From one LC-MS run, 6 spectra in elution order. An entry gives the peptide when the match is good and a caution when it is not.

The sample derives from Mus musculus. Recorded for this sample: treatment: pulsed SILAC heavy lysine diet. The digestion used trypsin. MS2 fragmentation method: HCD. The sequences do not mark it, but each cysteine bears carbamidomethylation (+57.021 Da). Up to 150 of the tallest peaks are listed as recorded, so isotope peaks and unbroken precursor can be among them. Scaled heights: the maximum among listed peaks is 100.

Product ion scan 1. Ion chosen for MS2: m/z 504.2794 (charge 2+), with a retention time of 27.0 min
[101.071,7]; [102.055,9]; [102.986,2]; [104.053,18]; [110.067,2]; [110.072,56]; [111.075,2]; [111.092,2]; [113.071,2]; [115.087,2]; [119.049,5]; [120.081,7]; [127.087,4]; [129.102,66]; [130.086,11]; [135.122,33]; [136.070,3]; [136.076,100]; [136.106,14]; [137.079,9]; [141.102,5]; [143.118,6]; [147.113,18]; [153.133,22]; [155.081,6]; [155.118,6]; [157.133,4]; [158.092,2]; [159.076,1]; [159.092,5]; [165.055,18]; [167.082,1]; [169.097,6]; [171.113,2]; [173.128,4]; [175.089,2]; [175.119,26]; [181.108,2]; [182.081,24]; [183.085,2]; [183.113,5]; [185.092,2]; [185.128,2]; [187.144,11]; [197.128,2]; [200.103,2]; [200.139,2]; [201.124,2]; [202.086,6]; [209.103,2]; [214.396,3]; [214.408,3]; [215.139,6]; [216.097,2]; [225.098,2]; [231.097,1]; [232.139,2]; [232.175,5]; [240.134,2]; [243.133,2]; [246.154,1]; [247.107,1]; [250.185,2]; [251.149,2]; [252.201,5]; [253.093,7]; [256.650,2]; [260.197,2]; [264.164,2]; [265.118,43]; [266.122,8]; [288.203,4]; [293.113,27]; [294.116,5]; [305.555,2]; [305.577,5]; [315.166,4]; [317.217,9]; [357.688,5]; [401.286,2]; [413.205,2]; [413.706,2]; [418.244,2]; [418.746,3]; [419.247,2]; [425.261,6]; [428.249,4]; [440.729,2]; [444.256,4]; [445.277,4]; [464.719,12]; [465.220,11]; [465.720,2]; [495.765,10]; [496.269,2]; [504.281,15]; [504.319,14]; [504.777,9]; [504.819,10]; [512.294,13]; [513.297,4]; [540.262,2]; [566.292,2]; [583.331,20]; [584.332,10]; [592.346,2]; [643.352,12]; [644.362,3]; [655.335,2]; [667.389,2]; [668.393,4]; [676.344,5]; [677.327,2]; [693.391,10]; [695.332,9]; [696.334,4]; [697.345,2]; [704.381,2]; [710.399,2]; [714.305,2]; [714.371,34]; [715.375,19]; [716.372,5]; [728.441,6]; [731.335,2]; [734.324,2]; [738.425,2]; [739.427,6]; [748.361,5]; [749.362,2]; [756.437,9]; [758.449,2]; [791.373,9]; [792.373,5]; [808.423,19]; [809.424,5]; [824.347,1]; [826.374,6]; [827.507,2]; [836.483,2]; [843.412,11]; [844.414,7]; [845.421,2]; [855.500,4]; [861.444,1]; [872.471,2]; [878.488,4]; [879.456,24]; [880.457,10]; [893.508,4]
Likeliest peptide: KADTFQGLK
Est. probability: 0.90
Mods: none; Chemical formula: C45H74N12O14; Matched intensity: 21%; Precursor neutral mass: 1006.544 Da
Peak labels:
immonium Q 101.071
immonium F 120.081
y1-H2O+ 129.102
y1-NH3+ 130.086
y1+ 147.113
b2-NH3+ 183.113
b2+ 200.139
y2+ 260.197
b3+ 315.166
y3+ 317.217
y4-NH3+ 428.249
y4+ 445.277
parent-NH3++ 495.765
parent-NH3++ isotope 496.269
parent++ 504.281
y5+ 592.346
y6+ 693.391
b7-NH3+ 731.335
b7+ 748.361
b7+ isotope 749.362
y7+ 808.423
y7+ isotope 809.424
b8+ 861.444
y8+ 879.456
y8+ isotope 880.457

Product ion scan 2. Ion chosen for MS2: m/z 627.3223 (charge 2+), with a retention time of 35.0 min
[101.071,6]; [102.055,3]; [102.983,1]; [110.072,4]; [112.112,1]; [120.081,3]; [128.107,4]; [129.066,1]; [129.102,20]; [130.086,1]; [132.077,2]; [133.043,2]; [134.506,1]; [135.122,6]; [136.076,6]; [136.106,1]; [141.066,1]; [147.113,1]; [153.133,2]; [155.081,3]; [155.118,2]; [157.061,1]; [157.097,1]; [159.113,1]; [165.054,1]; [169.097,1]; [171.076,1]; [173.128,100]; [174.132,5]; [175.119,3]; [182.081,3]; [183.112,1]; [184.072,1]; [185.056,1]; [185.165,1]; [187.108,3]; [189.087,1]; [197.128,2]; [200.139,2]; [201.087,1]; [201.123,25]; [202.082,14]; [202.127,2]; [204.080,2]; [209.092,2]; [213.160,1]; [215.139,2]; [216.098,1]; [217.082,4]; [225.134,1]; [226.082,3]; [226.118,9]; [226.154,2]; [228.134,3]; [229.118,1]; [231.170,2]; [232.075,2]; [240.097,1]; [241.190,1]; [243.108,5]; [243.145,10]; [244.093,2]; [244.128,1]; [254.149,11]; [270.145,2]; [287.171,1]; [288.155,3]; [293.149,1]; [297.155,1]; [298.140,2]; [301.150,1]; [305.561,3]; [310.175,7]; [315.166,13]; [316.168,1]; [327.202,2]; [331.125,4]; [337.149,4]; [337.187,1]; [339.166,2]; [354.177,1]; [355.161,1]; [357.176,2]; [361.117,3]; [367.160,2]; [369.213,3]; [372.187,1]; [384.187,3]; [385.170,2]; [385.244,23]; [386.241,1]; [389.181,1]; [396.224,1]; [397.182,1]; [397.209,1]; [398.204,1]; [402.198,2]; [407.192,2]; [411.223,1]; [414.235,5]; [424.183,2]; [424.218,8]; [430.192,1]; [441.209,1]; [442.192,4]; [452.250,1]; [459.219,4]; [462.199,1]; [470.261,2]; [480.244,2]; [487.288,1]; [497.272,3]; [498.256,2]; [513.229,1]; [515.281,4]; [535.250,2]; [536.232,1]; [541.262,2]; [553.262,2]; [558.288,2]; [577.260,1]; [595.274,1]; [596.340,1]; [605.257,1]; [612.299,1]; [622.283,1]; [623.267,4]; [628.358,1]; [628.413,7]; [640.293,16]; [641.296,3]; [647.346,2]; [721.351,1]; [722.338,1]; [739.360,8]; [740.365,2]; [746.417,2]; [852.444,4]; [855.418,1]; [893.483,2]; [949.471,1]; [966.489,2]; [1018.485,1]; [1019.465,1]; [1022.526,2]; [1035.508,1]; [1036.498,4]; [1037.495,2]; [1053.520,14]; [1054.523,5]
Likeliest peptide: TVSNLVSENKY
Est. probability: 0.99
Mods: none; Chemical formula: C54H88N14O20; Matched intensity: 63%; Precursor neutral mass: 1252.630 Da
Peak labels:
immonium E 102.055
immonium Y 136.076
int VS-CO 159.113
int VS-H2O 169.097
a2+ 173.128
a2+ isotope 174.132
y1+ 182.081
b2-H2O+ 183.112
int SN-H2O 184.072
int LV-CO 185.165
int VS 187.108
int SE-CO 189.087
int NL-CO 200.139
b2+ 201.123
int SN 202.082
b2+ isotope 202.127
int LV 213.160
int EN-CO 216.098
int SE 217.082
int EN-H2O 226.082
int NL 228.134
int NK 243.145
int EN 244.093
b3-H2O+ 270.145
b3+ 288.155
y2-NH3+ 293.149
int SNL-H2O 297.155
int VSN 301.150
y2+ 310.175
int SNL 315.166
int SNL isotope 316.168
int NLV 327.202
int SEN 331.125
int ENK-H2O 354.177
int ENK 372.187
b4-H2O+ 384.187
b4-NH3+ 385.170
b4+ 402.198
y3-NH3+ 407.192
int VSNL 414.235
y3+ 424.218
int VSEN 430.192
int SENK 459.219
a5+ 487.288
b5-H2O+ 497.272
b5-NH3+ 498.256
b5+ 515.281
y4-H2O+ 535.250
y4-NH3+ 536.232
y4+ 553.262
b6-H2O+ 596.340
y5-H2O+ 622.283
y5-NH3+ 623.267
y5+ 640.293
y5+ isotope 641.296
y6-H2O+ 721.351
y6-NH3+ 722.338
y6+ 739.360
y6+ isotope 740.365
y7+ 852.444
y8+ 966.489
y9-H2O+ 1035.508
y9-NH3+ 1036.498
y9-NH3+ isotope 1037.495
y9+ 1053.520
y9+ isotope 1054.523

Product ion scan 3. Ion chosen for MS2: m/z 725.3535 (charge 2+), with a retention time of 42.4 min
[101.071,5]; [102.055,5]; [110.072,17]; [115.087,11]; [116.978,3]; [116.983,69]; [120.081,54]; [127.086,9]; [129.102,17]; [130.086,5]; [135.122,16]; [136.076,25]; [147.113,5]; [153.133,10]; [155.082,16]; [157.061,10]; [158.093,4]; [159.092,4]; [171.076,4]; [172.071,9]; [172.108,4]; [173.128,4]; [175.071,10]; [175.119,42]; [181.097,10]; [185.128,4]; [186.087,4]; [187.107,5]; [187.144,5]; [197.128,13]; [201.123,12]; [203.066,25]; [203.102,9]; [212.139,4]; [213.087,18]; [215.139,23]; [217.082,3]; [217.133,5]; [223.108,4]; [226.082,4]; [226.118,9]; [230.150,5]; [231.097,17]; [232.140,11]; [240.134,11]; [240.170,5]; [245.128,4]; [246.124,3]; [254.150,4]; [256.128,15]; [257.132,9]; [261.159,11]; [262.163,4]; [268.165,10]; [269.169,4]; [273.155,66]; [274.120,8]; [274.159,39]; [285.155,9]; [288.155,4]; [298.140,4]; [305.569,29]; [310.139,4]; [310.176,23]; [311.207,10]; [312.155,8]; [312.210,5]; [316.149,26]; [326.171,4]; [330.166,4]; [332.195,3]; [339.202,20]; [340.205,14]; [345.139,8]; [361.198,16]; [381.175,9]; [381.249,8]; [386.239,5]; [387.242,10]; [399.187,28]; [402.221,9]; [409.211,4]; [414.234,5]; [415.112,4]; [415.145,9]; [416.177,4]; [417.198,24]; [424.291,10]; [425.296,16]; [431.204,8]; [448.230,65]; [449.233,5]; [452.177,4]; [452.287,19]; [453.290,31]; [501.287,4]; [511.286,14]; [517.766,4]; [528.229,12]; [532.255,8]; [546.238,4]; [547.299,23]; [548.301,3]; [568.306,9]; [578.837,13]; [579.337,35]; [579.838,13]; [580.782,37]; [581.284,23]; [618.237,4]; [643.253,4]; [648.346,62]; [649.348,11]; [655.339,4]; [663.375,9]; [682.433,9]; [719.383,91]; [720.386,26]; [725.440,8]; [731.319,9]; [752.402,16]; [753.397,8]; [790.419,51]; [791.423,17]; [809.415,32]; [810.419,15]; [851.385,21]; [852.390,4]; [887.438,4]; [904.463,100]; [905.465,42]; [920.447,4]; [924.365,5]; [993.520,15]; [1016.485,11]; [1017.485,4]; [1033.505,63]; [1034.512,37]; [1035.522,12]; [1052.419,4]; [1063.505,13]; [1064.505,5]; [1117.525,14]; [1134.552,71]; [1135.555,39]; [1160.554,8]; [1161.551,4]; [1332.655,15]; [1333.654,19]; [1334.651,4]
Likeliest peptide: SDITENAATVSWR
Est. probability: 0.99
Mods: none; Chemical formula: C61H96N18O23; Matched intensity: 49%; Precursor neutral mass: 1448.692 Da
Peak labels:
immonium E 102.055
y1-NH3+ 158.093
immonium W 159.092
int TV-CO 173.128
a2+ 175.071
y1+ 175.119
int NA 186.087
int VS 187.107
int IT-CO 187.144
int IT-H2O 197.128
int TV 201.123
b2+ 203.066
int TE-CO 203.102
int TE-H2O 213.087
int IT 215.139
int TE 231.097
int SW-CO 246.124
int SW 274.120
a3+ 288.155
b3-H2O+ 298.140
int DIT-H2O 312.155
b3+ 316.149
int DIT 330.166
int TEN 345.139
y2+ 361.198
b4-H2O+ 399.187
int TENA 416.177
b4+ 417.198
y3-NH3+ 431.204
y3+ 448.230
y3+ isotope 449.233
b5-H2O+ 528.229
b5+ 546.238
y4+ 547.299
y4+ isotope 548.301
b6-NH3+ 643.253
y5+ 648.346
y5+ isotope 649.348
y6+ 719.383
y6+ isotope 720.386
b7+ 731.319
y7+ 790.419
y7+ isotope 791.423
y8-NH3+ 887.438
y8+ 904.463
y8+ isotope 905.465
y9-NH3+ 1016.485
y9-NH3+ isotope 1017.485
y9+ 1033.505
y9+ isotope 1034.512
y9+ 2nd isotope 1035.522
y10-NH3+ 1117.525
y10+ 1134.552
y10+ isotope 1135.555

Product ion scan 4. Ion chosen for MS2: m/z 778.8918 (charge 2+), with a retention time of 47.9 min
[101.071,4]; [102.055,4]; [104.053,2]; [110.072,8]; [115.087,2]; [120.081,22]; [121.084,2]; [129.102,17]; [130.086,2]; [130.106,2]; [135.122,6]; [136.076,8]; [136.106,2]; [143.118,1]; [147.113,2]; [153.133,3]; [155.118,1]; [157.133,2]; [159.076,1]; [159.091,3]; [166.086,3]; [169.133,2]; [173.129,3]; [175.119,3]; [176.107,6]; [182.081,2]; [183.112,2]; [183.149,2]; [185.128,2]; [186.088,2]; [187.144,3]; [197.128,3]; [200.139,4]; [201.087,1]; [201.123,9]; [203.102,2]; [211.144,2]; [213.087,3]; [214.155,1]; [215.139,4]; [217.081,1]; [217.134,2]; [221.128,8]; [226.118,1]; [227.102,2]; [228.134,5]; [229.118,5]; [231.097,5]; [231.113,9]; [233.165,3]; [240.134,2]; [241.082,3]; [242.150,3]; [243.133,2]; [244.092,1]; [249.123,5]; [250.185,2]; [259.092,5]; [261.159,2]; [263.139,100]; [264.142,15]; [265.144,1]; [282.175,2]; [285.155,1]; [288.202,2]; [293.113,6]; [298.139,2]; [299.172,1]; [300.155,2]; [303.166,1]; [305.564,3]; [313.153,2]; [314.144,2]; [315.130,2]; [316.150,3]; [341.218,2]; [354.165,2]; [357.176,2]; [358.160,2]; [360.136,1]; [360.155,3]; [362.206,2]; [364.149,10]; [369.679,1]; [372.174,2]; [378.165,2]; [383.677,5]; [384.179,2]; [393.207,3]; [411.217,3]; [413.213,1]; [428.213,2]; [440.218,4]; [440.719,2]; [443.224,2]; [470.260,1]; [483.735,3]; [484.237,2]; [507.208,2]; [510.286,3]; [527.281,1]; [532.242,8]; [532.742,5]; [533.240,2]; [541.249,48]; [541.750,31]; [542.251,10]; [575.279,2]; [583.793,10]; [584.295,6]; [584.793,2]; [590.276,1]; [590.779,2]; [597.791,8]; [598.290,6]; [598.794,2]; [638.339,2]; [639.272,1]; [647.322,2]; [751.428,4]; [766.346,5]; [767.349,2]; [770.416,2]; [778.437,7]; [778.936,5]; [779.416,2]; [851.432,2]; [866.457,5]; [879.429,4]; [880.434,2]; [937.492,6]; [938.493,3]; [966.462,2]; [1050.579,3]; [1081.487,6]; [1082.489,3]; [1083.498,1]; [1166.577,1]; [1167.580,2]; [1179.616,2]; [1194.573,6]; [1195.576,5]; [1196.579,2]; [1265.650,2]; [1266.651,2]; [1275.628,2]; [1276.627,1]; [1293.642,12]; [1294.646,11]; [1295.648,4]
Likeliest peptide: FTEELADLQVEEK(+6)
Est. probability: 0.99
Mods: a heavy SILAC label on K13; Chemical formula: C62[13C]6H107N15O26; Matched intensity: 15%; Precursor neutral mass: 1555.769 Da
Peak labels:
immonium Q 101.071
immonium E 102.055
immonium F 120.081
immonium F isotope 121.084
y1-H2O+ 135.122
y1-NH3+ 136.106
y1+ 153.133
a2+ 221.128
b2-H2O+ 231.113
b2+ 249.123
y2+ 282.175
b3-H2O+ 360.155
b3+ 378.165
y3-H2O+ 393.207
y3+ 411.217
b4+ 507.208
y4+ 510.286
y5+ 638.339
y6+ 751.428
y7+ 866.457
y8+ 937.492
y8+ isotope 938.493
y9+ 1050.579
y10+ 1179.616

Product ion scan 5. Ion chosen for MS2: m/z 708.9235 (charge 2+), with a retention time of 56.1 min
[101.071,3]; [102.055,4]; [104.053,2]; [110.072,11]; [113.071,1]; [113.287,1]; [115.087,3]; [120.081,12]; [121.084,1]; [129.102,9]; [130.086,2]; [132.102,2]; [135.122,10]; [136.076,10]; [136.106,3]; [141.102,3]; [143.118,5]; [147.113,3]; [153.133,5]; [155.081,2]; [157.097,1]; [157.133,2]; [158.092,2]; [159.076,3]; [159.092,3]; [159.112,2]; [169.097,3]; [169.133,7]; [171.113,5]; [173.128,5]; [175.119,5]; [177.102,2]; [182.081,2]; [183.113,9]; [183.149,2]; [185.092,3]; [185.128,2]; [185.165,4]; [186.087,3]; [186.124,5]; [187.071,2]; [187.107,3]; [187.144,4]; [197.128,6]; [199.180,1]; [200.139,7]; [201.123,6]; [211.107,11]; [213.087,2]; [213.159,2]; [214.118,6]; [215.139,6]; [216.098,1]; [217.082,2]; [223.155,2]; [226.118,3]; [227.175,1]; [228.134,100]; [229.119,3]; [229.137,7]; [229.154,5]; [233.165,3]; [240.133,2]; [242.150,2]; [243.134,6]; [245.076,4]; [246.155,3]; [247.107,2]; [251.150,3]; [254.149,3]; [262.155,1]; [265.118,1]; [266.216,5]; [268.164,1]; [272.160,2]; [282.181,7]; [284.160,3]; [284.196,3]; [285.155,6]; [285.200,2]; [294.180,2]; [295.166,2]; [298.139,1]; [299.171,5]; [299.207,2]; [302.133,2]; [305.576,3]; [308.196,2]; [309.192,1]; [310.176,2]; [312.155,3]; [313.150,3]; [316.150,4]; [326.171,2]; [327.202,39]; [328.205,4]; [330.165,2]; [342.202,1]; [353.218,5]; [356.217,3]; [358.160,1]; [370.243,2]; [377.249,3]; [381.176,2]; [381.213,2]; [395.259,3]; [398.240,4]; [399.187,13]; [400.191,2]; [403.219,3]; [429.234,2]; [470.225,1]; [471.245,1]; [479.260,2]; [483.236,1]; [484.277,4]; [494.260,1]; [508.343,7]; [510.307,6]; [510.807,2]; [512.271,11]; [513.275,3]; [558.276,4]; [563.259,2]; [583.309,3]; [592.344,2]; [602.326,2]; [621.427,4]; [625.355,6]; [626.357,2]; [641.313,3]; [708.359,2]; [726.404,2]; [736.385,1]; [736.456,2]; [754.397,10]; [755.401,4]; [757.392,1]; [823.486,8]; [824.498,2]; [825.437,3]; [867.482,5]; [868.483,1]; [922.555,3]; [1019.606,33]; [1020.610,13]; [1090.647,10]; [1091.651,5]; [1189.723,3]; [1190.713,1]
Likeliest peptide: LNVAPVSDIIEIK(+6)
Est. probability: 0.99
Mods: a heavy SILAC label on K13; Chemical formula: C58[13C]6H111N15O20; Matched intensity: 62%; Precursor neutral mass: 1415.832 Da
Peak labels:
immonium E 102.055
y1-H2O+ 135.122
y1-NH3+ 136.106
int AP-CO 141.102
int VA-CO 143.118
y1+ 153.133
int VS-CO 159.112
int AP 169.097
int PV-CO 169.133
int VA 171.113
int NV-CO 186.124
int VS 187.107
int PV 197.128
int II-CO 199.180
a2+ 200.139
int DI-CO 201.123
b2-NH3+ 211.107
int NV 214.118
int IE-CO 215.139
int II 227.175
b2+ 228.134
int DI 229.119
b2+ isotope 229.137
int IE 243.134
y2+ 266.216
int VAP 268.164
int PVS 284.160
int NVA 285.155
int SDI-H2O 298.139
a3+ 299.207
int VSD 302.133
b3-H2O+ 309.192
b3-NH3+ 310.176
int SDI 316.150
b3+ 327.202
b3+ isotope 328.205
int DII 342.202
int IIE 356.217
a4+ 370.243
y3-H2O+ 377.249
b4-NH3+ 381.213
y3+ 395.259
b4+ 398.240
int PVSD 399.187
int PVSD isotope 400.191
int SDII 429.234
int DIIE 471.245
y4+ 508.343
y9++ 510.307
y9++ isotope 510.807
int PVSDI 512.271
int PVSDI isotope 513.275
y5+ 621.427
int PVSDII 625.355
int PVSDII isotope 626.357
y6+ 736.456
y7+ 823.486
y8+ 922.555
y9+ 1019.606
y9+ isotope 1020.610
y10+ 1090.647
y10+ isotope 1091.651
y11+ 1189.723

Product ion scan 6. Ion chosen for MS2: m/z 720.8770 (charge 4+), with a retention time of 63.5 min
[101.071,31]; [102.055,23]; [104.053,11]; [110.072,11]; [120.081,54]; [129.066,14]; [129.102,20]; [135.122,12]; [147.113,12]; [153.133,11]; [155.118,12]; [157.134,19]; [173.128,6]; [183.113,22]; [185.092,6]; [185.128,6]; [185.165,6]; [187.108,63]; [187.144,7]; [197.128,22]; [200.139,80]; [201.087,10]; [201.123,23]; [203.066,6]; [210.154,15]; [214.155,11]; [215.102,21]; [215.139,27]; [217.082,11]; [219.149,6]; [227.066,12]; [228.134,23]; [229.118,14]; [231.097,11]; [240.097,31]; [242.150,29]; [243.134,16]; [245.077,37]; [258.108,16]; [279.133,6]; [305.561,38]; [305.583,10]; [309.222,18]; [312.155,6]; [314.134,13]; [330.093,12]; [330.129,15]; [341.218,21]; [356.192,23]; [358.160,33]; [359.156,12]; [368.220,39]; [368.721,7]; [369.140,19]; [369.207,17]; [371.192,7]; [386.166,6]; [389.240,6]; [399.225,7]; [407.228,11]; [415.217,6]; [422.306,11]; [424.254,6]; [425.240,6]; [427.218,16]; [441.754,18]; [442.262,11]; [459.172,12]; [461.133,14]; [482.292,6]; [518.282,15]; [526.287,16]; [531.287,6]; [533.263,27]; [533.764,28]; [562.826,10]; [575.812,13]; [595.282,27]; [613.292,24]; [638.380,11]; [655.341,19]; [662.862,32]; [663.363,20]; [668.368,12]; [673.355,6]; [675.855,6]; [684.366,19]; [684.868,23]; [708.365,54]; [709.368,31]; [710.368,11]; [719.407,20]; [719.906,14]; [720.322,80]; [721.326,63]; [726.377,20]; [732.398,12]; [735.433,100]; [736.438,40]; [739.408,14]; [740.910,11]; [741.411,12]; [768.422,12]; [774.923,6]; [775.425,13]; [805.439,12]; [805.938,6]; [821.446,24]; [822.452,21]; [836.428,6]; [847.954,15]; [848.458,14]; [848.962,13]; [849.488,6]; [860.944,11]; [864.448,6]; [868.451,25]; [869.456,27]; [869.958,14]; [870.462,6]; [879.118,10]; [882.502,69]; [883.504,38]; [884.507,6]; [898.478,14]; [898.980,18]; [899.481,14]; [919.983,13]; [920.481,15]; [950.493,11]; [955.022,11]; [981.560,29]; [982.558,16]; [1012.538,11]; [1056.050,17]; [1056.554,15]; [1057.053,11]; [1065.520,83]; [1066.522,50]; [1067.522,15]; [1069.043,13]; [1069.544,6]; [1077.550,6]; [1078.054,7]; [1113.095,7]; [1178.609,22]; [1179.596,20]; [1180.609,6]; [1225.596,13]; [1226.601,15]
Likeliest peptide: NLQQEISDLTEQ(deam)IAEGGKRIHELEK at M+1
Est. probability: 0.80
Precursor neutral mass: 2879.479 Da (M+1 peak)
Peak labels:
immonium Q 101.071
immonium E 102.055
immonium H 110.072
y1-H2O+ 129.102
y1+ 147.113
a2+ 200.139
b2+ 228.134
b3+ 356.192
y3+ 389.240
y4+ 518.282
b5-H2O+ 595.282
b5+ 613.292
y5+ 655.341
b6-H2O+ 708.365
b6-H2O+ isotope 709.368
b6-H2O+ 2nd isotope 710.368
b6+ 726.377
y6+ 768.422
y15-NH3++ 860.944
y15++ 869.456
y15++ isotope 869.958
y15++ 2nd isotope 870.462
y16++ 919.983
y16++ isotope 920.481
y19-NH3++ 1069.043
y19-NH3++ isotope 1069.544
y19++ 1077.550
y19++ isotope 1078.054